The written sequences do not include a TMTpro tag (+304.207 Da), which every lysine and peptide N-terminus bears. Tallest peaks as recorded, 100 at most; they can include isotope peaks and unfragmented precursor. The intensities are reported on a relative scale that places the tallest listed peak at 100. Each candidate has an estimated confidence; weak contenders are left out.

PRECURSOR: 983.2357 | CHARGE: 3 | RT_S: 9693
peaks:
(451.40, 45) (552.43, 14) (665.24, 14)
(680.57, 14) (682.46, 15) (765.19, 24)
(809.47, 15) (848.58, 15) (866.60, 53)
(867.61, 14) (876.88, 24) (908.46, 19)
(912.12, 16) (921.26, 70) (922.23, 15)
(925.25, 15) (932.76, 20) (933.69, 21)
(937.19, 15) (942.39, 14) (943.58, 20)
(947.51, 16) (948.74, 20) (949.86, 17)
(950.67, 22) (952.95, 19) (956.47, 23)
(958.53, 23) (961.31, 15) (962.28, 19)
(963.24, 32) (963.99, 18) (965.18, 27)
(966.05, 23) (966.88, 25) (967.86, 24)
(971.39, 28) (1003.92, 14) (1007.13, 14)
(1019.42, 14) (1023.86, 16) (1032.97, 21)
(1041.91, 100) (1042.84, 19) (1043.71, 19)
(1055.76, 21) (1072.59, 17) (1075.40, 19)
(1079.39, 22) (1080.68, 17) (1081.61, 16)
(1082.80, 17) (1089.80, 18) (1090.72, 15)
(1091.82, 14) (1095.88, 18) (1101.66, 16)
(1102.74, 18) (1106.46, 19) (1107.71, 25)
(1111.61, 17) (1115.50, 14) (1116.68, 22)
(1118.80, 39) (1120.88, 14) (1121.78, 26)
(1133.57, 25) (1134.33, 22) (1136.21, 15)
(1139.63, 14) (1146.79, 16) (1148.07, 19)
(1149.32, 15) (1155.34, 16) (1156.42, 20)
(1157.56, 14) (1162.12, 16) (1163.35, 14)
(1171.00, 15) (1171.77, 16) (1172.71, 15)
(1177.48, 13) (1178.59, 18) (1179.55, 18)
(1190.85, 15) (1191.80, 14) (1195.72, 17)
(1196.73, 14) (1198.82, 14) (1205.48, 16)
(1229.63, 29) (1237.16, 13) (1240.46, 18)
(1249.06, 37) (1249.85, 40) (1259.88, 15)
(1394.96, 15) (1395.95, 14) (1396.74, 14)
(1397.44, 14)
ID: DIQTLILQVEALQAQLGEQTK
Conf.: 0.90
PTMs: only the fixed ones | Theoretical neutral mass: 2946.6887 Da | Bonds covered: 9 of 20 | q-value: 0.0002 | Protein match: Coiled-coil domain-containing protein 77 (CCDC77, Q9BR77) | Protein positions: 217-237 | Organism: Homo sapiens | Order taken from the database: D1-L7, Q8-A11, L12-Q13, Q15-L16
Assignments: 451.40 (y1); 552.43 (y2); 680.57 (y3); 809.47 (y4); 866.60 (y5); 1107.71 (y7); 1178.59 (y8); 1101.66 (b7); 765.19 (b11++); 921.26 (b14++); 1041.91 (b16++); 1198.82 (b19++); 1249.06 (b20++); 867.61 (y5 iso1)

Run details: Sample source (organism): Homo sapiens. Sample details: strain: HEK293T; material: cultured cells; extract: AHA-labelled newly synthesized proteins, streptavidin enrichment. Protease: trypsin. Instrument: Orbitrap Fusion Lumos (fragmentation by CID). Fragment masses are of low resolution, good to about 0.5 m/z.